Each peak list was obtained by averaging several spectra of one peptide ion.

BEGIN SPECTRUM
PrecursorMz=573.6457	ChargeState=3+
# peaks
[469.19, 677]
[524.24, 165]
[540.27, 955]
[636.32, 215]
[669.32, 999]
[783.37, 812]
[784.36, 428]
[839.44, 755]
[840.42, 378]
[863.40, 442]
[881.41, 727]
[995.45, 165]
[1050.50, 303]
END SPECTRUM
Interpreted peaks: y3 +FFR (469.19); y5 +LS (669.32); y6 +N (783.37); y8 +DP (995.45); b5 (540.27); b8 +LAD (839.44); b10 +PN (1050.50); b6-NH3 (636.32); y6+i (784.36); b8+i (840.42)
Top hit: KNPSLLADPNLSFFR
P(correct): 0.90
Other possibilities: n/a
Modified residues: none
Molecular formula: C79H123N21O22
Matched intensity: 81%
Cleavages seen: 6 of 14

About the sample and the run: Sample species: Zea mays. Method used for fragmentation: HCD. The fragment scans are low resolution (about ±0.5 m/z).